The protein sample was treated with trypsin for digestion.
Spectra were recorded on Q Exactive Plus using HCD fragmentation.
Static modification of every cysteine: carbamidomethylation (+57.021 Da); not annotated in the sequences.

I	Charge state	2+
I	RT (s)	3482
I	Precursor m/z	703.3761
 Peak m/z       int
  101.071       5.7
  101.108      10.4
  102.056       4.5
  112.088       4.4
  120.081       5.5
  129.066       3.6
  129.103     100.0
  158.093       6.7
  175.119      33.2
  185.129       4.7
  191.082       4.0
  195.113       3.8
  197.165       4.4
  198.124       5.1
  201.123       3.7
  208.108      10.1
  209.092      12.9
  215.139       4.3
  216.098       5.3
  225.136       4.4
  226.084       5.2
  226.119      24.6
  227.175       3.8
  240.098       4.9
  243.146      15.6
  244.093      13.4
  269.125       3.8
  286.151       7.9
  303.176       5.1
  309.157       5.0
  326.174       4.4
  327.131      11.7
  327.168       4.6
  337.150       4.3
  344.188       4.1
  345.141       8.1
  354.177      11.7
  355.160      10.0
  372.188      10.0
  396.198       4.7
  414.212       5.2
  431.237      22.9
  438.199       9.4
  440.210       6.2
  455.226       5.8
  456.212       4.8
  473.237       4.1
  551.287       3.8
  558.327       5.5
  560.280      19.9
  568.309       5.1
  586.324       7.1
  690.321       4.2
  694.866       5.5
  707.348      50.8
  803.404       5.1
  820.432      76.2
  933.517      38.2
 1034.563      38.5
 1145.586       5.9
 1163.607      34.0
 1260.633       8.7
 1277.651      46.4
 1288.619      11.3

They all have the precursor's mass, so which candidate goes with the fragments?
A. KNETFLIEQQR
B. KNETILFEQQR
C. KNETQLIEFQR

KNETILFEQQR, option B. Ion matches (b and y): 11 for A, 15 for B and 9 for C.

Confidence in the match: very strong
Marked peaks:
y6: 820.432
y5: 707.348
y10: 1277.651
y8: 1034.563
y7: 933.517
y9: 1163.607
y1: 175.119
b2-NH3: 226.119
y3: 431.237
y4: 560.280
b2: 243.146
NE internal: 244.093
NET-H2O internal: 327.131
y5^2+: 354.177
a1: 101.108
b3-NH3: 355.160
b3: 372.188
y10-NH3: 1260.633
NET internal: 345.141
y2-NH3: 286.151
b5: 586.324
y1-NH3: 158.093
y9-H2O: 1145.586
b4-H2O: 455.226
imm(Q): 101.071
imm(F): 120.081
p-NH3^2+: 694.866
a5: 558.327
NE-CO internal: 216.098
y3-NH3: 414.212
NE-H2O internal: 226.084
y2: 303.176
b5-H2O: 568.309
y6-NH3: 803.404
b4-NH3: 456.212
imm(E): 102.056
b2-H2O: 225.136
imm(R-NH3): 112.088
TI internal: 215.139
y5-NH3: 690.321
b4: 473.237
IL internal: 227.175